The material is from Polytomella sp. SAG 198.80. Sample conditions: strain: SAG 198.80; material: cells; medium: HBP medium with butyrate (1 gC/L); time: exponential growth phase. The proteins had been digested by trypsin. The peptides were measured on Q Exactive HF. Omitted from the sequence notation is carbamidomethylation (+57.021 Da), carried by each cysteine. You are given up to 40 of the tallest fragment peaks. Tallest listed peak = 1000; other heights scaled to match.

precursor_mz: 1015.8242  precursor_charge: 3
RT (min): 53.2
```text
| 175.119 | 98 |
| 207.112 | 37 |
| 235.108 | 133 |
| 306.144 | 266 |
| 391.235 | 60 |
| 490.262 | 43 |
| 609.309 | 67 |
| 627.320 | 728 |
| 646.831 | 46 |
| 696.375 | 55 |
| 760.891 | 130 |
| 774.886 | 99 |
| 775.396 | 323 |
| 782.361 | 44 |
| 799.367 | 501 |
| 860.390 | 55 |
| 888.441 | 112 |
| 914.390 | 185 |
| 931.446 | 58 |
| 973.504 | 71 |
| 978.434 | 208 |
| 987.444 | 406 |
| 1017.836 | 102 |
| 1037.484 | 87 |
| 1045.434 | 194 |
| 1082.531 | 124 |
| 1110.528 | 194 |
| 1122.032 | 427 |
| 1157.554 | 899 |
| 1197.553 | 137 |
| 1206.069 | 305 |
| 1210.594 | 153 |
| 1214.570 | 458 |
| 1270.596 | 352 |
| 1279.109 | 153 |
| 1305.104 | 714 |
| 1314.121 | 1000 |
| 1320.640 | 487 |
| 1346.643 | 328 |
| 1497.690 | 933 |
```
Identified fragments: 175.119 -> y1, 207.112 -> a2, 235.108 -> b2, 306.144 -> b3, 490.262 -> b5, 609.309 -> y5-H2O, 627.320 -> y5, 799.367 -> y7, 914.390 -> y8, 973.504 -> b10, 978.434 -> y17-H2O++, 987.444 -> y17++, 1045.434 -> y9, 1122.032 -> y20++, 1157.554 -> y21++, 1206.069 -> y22-NH3++, 1214.570 -> y22++, 1305.104 -> y24-H2O++, 1314.121 -> y24++, 1497.690 -> y13
Match: YAAIAQNAGLVPIVEPEILMDGDHSIDR with a calcium ion in place of two protons (+37.947 Da) (unlocalised), probability 0.90
Measured neutral mass: 3044.451 Da